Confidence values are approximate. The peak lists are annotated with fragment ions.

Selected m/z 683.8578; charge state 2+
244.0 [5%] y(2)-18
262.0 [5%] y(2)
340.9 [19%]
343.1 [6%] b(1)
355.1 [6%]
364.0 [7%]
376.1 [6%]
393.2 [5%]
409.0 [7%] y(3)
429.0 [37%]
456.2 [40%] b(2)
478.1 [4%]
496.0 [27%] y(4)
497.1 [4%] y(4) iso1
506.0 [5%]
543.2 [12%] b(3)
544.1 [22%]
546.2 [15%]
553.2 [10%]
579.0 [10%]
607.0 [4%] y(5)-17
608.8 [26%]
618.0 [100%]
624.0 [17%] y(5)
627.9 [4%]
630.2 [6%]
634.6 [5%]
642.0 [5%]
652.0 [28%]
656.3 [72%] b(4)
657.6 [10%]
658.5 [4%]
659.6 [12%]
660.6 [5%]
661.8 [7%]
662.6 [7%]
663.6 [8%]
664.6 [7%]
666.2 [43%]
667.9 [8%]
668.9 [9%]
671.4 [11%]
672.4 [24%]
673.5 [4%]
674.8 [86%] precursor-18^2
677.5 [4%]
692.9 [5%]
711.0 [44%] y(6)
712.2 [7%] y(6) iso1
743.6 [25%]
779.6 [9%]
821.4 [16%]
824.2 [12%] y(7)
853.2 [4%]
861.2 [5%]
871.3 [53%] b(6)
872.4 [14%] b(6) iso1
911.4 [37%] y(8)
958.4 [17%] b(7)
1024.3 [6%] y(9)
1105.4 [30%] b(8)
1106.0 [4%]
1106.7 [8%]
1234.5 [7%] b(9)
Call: [+229.1629]-LISLSQSM[+15.9949]EN, probability 0.99
Modified residues: a TMT 6/10/11-plex tag on the N-terminus and oxidation on M8 | Precursor error: -0.2 ppm | Share of listed intensity explained: 48% | Backbone bonds with an ion: 9 of 9 | From protein: Protein ATP11, mitochondrial (ATP11, P32453) | Species: Saccharomyces cerevisiae | Order not fixed by the main ion series: none

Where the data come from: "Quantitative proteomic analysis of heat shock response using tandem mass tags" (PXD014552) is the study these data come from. Origin (species): Saccharomyces cerevisiae. Sample conditions: run type: fraction series; method: TMT 2-plex, multinotch SPS-MS3, Orbitrap Fusion; fraction: fraction 1. Expect fragment mass errors of up to 0.5 m/z.